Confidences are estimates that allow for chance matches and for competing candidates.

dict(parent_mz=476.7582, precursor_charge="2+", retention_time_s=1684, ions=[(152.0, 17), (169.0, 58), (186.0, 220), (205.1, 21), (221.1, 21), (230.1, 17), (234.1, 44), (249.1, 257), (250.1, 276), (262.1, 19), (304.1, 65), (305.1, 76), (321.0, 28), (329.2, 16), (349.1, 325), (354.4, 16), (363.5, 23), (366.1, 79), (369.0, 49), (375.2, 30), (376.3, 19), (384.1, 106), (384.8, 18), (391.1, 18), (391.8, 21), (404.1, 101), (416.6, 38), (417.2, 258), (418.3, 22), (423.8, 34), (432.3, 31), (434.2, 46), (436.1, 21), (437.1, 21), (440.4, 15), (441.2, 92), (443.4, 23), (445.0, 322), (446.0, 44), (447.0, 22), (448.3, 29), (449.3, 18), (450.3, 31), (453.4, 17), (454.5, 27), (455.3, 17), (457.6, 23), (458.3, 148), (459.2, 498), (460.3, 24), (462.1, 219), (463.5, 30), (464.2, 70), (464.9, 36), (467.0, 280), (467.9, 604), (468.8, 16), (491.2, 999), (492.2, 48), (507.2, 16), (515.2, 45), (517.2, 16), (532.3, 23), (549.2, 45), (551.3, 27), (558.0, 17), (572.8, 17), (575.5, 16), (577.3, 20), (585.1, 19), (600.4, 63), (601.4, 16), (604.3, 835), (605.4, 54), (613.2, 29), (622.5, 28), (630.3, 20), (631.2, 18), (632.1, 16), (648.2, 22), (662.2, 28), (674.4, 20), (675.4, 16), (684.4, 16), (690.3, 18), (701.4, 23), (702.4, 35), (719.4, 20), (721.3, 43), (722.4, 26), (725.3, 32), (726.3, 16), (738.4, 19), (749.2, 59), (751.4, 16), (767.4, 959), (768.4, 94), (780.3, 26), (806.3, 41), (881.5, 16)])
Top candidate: ANYISVASK
Confidence in the match: 0.99
Residues whose order the peaks leave open: none
Marked peaks: 169.0 (b2-NH3), 186.0 (b2), 234.1 (y2), 305.1 (y3), 321.0 (a3), 349.1 (b3), 384.1 (y7++), 404.1 (y4), 434.2 (a4), 441.2 (y8++), 462.1 (b4), 467.9 (prec-H2O++), 491.2 (y5), 492.2 (y5 iso1), 532.3 (b5-NH3), 549.2 (b5), 604.3 (y6), 605.4 (y6 iso1), 630.3 (b6-H2O), 648.2 (b6), 701.4 (b7-H2O), 702.4 (b7-NH3), 767.4 (y7), 768.4 (y7 iso1), 806.3 (b8)

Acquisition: Protease: trypsin. For these measurements the instrument was LTQ Orbitrap Velos and fragmentation was done by CID. The fragment scans are low resolution (about ±0.5 m/z).